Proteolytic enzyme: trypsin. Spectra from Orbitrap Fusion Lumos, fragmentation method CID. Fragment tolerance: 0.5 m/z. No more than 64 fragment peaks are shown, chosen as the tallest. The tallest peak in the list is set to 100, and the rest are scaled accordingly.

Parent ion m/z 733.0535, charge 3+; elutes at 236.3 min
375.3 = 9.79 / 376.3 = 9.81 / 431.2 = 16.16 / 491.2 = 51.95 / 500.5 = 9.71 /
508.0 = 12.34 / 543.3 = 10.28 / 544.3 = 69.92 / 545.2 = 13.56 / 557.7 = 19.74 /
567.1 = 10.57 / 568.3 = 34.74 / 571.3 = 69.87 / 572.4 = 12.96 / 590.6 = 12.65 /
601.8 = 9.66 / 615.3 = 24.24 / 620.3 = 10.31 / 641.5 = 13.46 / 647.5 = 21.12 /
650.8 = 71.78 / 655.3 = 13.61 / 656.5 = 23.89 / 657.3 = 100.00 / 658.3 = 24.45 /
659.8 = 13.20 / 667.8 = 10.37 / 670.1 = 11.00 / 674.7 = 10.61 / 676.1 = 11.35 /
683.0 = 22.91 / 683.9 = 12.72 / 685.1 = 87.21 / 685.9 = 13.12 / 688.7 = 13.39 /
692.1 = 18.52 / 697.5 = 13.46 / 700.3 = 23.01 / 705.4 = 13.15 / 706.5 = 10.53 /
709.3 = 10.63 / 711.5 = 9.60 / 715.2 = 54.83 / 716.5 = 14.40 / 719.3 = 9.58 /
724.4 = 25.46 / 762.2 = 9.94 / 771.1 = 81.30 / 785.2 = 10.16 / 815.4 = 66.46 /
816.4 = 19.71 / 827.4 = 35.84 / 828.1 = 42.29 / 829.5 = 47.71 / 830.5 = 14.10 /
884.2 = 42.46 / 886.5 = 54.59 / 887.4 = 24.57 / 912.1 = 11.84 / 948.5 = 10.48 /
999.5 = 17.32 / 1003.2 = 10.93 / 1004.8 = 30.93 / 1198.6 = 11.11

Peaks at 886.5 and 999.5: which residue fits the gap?
Observed difference: 113.0. Matching residue: leucine or isoleucine (L/I). Residue mass: 113.1.

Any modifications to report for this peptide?
The answer is yes: acetylation on the N-terminus and oxidation on M1.

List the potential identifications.
[+42.0106]-M[+15.9949]LQLIATPSNALADEPVSIR
Chance of being right: 99%

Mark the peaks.
y3+	375.3
y5+	571.3
y6+	700.3
y7+	815.4
y8+	886.5
y9+	999.5
y9++	500.5
y13++	685.1
y15++	771.1
y16++	827.4
y17++	884.2
y18++	948.5
y19++	1004.8
b3+	431.2
b4+	544.3
b5+	657.3
b7+	829.5
b11+	1198.6
b12++	656.5
b13++	692.1
b17++	912.1
b12-H2O++	647.5
b13-H2O++	683.0
b4+ isotope	545.2
y5+ isotope	572.4
b5+ isotope	658.3
y7+ isotope	816.4
b7+ isotope	830.5
y8+ isotope	887.4

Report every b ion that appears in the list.
b3, b4, b5, b7, b11, b12, b13 and b17.

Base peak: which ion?
m/z 657.3, ion b5+, the first 5 residues (MLQLI), charge 1+.

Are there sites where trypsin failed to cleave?
No missed cleavages.

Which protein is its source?
Acyl-coenzyme A amino acid N-acyltransferase 2 (Acnat2, Q5FVR5), residues 1 to 20; it is shared, with other genes numbering 2.